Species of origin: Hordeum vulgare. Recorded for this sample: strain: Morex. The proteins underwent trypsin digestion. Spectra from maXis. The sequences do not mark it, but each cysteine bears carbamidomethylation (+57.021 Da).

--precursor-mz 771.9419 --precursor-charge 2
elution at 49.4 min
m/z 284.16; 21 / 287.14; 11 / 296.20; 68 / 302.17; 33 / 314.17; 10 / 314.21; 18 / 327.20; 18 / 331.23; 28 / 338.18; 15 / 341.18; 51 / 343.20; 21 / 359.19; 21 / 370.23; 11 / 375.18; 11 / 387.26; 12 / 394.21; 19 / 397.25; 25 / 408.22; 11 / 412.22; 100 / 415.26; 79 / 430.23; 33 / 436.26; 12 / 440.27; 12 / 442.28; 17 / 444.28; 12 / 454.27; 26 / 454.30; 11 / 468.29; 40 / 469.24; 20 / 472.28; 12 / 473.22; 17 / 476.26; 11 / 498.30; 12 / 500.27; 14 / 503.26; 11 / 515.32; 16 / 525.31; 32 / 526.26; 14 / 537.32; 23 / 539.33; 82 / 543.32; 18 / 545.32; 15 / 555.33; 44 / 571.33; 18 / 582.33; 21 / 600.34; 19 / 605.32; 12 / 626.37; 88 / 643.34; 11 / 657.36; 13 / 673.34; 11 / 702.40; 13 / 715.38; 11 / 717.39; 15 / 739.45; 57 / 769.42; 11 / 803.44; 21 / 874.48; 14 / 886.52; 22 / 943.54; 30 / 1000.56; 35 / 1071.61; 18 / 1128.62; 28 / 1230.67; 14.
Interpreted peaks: {"284.16": "int. SIT-H2O", "287.14": "int. TGAG", "296.20": "b3-H2O", "302.17": "int. SIT", "314.21": "b3", "331.23": "y3", "338.18": "int. SHI", "343.20": "int. ITGA", "359.19": "int. SITG", "387.26": "a4", "397.25": "b4-H2O", "415.26": "b4", "444.28": "a5", "454.27": "b5-H2O", "468.29": "y4", "472.28": "b5", "515.32": "a6", "525.31": "b6-H2O", "537.32": "y5-H2O", "543.32": "b6", "555.33": "y5", "582.33": "b7-H2O", "600.34": "b7", "626.37": "y6", "657.36": "b8", "739.45": "y7", "886.52": "y8", "943.54": "y9", "1000.56": "y10", "1071.61": "y11", "1128.62": "y12"}
Potential peptides:
#1 ISITGAGGFIASHIAK (99%)
Molecular formula: C70H115N19O20 | Theoretical neutral mass: 1541.8566 Da | Precursor mass error: +8.2 ppm | Share of listed intensity explained: 58% | Cleavages seen: 11 of 15 | Protein match: NAD-dependent epimerase/dehydratase domain-containing protein (LOC123399930, A0A8I7BEY5) | Protein positions: 25-40 | Precursor neutral mass: 1541.869 Da